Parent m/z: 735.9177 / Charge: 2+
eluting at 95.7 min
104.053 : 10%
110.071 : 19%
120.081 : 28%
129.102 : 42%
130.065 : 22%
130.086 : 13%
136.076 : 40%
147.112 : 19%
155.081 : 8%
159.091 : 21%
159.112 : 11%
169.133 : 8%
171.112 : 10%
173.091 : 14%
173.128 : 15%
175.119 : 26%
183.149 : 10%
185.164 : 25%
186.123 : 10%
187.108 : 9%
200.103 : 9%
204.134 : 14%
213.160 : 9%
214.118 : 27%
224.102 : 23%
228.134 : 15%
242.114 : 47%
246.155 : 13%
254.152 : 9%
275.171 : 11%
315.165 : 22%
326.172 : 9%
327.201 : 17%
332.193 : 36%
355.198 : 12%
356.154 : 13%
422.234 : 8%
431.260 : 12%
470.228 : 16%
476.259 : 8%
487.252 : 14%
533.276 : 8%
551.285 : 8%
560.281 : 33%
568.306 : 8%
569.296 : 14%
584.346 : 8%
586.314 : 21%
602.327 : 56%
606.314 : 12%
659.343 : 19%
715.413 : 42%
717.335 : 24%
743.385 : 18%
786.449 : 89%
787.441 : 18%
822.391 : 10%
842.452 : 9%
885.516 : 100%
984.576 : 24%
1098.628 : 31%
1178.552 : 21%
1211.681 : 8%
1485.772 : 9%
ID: ATSLNVVALGNVGAGK
Probability correct: 0.99
PTMs: none
Molecular formula: C63H111N19O21
Theoretical neutral mass: 1469.8202 Da
Mass error: +0.4 ppm
Bonds covered: 12 of 15
Observed mass: 1469.821 Da
Residues whose order the peaks leave open: A1-T2, S3-L4, G10-N11
Interpreted peaks:
129.102: y1-H2O
130.086: y1-NH3
147.112: y1
155.081: b2-H2O
171.112: VA internal
173.091: b2
186.123: y2-H2O
187.108: y2-NH3
204.134: y2
214.118: NV internal
228.134: LN internal
242.114: b3-H2O
275.171: y3
315.165: y4-NH3
327.201: LNV internal
332.193: y4
355.198: b4-H2O
431.260: y5
470.228: b5-NH3
487.252: b5
568.306: b6-H2O
569.296: b6-NH3
586.314: b6
602.327: y7
715.413: y8
786.449: y9
885.516: y10
984.576: y11
1098.628: y12

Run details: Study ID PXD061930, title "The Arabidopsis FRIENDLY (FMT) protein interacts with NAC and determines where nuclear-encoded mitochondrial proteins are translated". The sample was prepared from Arabidopsis thaliana. Sample details: material: seedlings; time: 8 days growth, 6 h biotin labelling; medium: liquid medium; extract: streptavidin-purified biotinylated proteins, on-bead trypsin digest. The digest was prepared with trypsin. Mass spectrometer used: Q Exactive Plus.